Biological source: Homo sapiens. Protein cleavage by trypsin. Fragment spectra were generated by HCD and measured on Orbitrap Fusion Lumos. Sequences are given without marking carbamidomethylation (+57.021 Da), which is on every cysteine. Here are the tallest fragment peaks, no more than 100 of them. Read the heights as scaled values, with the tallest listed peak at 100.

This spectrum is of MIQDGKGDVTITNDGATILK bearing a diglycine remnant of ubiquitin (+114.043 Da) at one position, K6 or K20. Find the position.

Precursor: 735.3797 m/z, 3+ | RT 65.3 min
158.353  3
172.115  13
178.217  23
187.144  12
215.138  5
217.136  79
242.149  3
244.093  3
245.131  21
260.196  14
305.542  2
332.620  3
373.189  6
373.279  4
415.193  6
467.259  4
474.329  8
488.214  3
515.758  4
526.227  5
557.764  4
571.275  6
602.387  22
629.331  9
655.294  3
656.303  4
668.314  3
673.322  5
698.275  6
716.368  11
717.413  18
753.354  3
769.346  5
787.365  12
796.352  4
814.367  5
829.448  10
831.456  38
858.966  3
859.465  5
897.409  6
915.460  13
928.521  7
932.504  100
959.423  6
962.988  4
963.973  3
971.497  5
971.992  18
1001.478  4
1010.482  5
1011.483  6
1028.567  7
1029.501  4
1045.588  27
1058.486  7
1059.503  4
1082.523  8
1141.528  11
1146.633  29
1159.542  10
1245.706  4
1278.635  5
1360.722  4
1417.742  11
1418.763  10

The site is K6, and the peptide is written MIQDGK(+114.04)GDVTITNDGATILK. Compatible with y9 at 932.504, y10 at 1045.588 and y11 at 1146.633: K6. Not compatible: K20.

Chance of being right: 0.99
Labelled peaks: 187.144: y3++ | 215.138: int. TI | 217.136: a2 | 242.149: int. IQ | 244.093: int. QD | 245.131: b2 | 260.196: y2 | 373.189: b3 | 373.279: y3 | 415.193: int. DGK(+114.04) | 474.329: y4 | 488.214: b4 | 571.275: b10-H2O++ | 602.387: y6 | 717.413: y7 | 787.365: b6 | 831.456: y8 | 858.966: y16++ | 859.465: y16++ isotope | 932.504: y9 | 959.423: b8 | 963.973: b18-H2O++ | 971.497: y18-H2O++ | 971.992: y18-NH3++ | 1028.567: y10-NH3 | 1029.501: b19++ | 1045.588: y10 | 1058.486: b9 | 1141.528: b10-H2O | 1146.633: y11 | 1159.542: b10 | 1245.706: y12 | 1360.722: y13 | 1417.742: y14